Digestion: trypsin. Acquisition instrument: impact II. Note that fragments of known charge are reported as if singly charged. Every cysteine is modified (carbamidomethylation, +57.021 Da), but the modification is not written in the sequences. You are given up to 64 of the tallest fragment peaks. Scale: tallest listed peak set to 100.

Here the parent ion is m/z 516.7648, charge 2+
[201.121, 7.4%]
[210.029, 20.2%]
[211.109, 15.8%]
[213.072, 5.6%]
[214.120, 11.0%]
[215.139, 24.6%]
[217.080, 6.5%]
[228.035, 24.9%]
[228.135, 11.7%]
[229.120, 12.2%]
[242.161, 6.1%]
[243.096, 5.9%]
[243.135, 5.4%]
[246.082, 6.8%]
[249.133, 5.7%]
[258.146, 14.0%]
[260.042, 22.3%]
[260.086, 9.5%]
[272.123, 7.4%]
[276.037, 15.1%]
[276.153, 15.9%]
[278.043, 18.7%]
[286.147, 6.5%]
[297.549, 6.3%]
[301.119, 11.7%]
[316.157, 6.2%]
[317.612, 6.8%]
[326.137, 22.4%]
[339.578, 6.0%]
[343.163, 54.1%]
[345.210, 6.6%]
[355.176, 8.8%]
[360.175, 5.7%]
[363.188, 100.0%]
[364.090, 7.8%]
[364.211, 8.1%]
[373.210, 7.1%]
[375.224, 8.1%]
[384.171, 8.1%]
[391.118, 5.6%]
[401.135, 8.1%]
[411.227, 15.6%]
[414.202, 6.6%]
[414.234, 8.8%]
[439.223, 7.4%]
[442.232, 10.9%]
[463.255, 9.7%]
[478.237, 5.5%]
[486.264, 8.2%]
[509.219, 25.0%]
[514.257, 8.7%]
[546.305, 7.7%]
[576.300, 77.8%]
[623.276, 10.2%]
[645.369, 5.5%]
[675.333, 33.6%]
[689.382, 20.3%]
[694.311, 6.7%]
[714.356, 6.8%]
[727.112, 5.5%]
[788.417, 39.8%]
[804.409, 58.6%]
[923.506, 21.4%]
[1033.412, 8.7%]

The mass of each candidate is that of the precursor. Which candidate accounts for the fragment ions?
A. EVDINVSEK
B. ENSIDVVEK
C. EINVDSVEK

A

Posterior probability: 0.99
Interpreted peaks: y2 at 276.153, y3 at 363.188, y5 at 576.300, y6 at 689.382, y7 at 804.409, b2 at 229.120, y2-H2O at 258.146, b2-H2O at 211.109, b3-H2O at 326.137, b4-H2O at 439.223, a2 at 201.121, internal-DIN at 343.163, internal-INVS at 414.234, internal-VDIN at 442.232